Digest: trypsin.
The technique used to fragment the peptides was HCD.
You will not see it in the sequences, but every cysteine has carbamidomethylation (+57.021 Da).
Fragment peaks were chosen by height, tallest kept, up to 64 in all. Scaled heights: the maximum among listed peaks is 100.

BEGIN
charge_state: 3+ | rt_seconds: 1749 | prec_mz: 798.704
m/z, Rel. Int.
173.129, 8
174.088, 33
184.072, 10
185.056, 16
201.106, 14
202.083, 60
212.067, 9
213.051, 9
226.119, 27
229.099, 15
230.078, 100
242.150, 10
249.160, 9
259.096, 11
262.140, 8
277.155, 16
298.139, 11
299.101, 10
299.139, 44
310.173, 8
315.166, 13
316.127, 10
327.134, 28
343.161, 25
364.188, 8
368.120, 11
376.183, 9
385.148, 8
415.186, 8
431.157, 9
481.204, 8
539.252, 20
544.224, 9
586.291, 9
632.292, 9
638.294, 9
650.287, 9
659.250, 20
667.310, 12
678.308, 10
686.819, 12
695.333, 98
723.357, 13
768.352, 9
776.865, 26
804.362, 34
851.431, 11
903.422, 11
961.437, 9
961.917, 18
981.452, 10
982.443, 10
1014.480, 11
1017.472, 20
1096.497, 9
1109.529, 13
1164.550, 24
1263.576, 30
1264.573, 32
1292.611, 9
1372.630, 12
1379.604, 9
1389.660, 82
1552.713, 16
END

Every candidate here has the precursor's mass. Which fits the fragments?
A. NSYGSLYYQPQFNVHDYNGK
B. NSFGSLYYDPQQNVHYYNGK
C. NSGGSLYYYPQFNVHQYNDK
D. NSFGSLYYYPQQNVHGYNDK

Option C.

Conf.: 0.99
Peak identities: 262.140 y2 +DK, 376.183 y3 +N, 539.252 y4 +Y, 667.310 y5 +Q, 804.362 y6 +H, 903.422 y7 +V, 1017.472 y8 +N, 1164.550 y9 +F, 1292.611 y10 +Q, 1389.660 y11 +P, 695.333 y11++, 1552.713 y12 +Y, 776.865 y12++, 202.083 b2 +NS, 316.127 b4 +GG, 650.287 y5-NH3, 638.294 y10-NH3++, 1372.630 y11-NH3, 686.819 y11-NH3++, 768.352 y12-NH3++, 184.072 b2-H2O, 185.056 b2-NH3, 299.101 b4-NH3, 385.148 b5-H2O, 174.088 a2, 226.119 PQ internal, 230.078 ND internal, 249.160 LY-CO internal, 277.155 LY internal, 299.139 YY-CO internal, 315.166 GGSL internal, 327.134 YY internal, 364.188 SLY internal, 723.357 PQFNVH internal